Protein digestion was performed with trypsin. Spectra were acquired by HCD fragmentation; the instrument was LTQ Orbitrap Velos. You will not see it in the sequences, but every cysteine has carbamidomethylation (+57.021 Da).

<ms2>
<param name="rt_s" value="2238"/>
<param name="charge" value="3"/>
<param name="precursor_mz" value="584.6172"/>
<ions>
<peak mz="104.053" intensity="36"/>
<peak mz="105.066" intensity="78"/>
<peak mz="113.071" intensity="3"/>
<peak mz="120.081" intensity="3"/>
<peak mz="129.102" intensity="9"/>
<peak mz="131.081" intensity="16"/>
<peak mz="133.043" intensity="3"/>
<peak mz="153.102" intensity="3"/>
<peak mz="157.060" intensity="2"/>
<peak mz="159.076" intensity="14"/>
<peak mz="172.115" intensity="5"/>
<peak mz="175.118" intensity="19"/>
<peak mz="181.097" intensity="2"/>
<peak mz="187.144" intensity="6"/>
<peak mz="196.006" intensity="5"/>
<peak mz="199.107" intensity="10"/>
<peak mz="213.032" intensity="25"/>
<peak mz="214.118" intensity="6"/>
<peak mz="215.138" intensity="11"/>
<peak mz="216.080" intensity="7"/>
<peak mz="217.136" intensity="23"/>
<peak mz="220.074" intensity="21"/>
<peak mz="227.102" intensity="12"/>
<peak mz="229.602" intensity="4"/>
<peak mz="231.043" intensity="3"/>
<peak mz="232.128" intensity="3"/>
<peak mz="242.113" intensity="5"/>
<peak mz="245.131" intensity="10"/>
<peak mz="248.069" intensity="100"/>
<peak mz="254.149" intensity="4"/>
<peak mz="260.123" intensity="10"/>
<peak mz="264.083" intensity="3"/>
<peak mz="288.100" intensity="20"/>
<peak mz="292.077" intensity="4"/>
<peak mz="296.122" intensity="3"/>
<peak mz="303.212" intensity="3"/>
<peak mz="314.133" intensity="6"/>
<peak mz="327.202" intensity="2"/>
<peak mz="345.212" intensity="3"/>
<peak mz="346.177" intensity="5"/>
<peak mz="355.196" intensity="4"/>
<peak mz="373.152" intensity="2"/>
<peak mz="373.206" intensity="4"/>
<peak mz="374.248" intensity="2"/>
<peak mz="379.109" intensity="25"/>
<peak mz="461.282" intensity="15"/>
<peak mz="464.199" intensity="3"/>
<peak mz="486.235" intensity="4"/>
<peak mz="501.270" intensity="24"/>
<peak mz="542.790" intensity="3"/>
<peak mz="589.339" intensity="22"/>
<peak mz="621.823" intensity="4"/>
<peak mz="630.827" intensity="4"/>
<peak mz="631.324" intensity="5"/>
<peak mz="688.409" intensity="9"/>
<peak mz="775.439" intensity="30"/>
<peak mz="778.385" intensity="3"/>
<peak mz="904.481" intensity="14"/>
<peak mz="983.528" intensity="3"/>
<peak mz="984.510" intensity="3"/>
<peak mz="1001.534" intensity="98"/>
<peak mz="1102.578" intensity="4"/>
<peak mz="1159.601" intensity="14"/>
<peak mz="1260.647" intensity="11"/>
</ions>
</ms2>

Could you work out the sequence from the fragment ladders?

The precursor, m/z 584.6172 with charge state 3+, has neutral mass 1750.830 Da.

With water plus a proton (19.018) as the starting point, the y ladder from the C-terminus reads:
y1 175.118: +156.100 = R
y2 303.212: +128.094 = K
y3 374.248: +71.036 = A
y4 461.282: +87.034 = S
y5 589.339: +128.057 = Q
y6 688.409: +99.070 = V
y7 775.439: +87.030 = S
y8 904.481: +129.042 = E
y9 1001.534: +97.053 = P
y10 1102.578: +101.044 = T
y11 1159.601: +57.023 = G
y12 1260.647: +101.046 = T
Whole peptide (MH+) minus the last y ion: 491.19 = an unassigned stretch

From a start of one proton (1.007), the b ions read from the N-terminal end:
b2 248.069: +247.062 = perhaps C(+57.02) + S (order unknown)
b3 379.109: +131.040 = M

The complement of y 1260.647 lies 113.09 from b 379.109: L/I

Reading, N- to C-terminus: [247.062 Da]MLTGTPESVQSAKR (unresolved stretches are given as masses). I and L are not distinguished.

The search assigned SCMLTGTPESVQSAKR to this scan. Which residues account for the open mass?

SC[+57.0215] weighs 247.063, for the gap of 247.062.
The peptide's calculated mass is 1750.834 Da.

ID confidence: firm, 99%
Interpreted peaks:
mz,ion
175.118,y1 +R
303.212,y2 +K
374.248,y3 +A
461.282,y4 +S
589.339,y5 +Q
688.409,y6 +V
775.439,y7 +S
904.481,y8 +E
1001.534,y9 +P
501.270,y9(2+)
1102.578,y10 +T
1159.601,y11 +G
1260.647,y12 +T
630.827,y12(2+)
248.069,b2 +SC
379.109,b3 +M
983.528,y9-H2O
984.510,y9-NH3
542.790,y10-H2O(2+)
621.823,y12-H2O(2+)
220.074,a2
131.081,int. TG-CO
159.076,int. TG
181.097,int. TP-H2O
187.144,int. LT-CO
199.107,int. TP
215.138,int. LT
217.136,int. ML-CO
227.102,int. PE
242.113,int. TGT-H2O
245.131,int. ML
260.123,int. TGT
264.083,int. CM-CO
292.077,int. CM
296.122,int. PES-H2O
314.133,int. PES
346.177,int. MLT
373.206,int. LTGT
104.053,immonium M
133.043,immonium C(cam)
631.324,y12(2+) 13C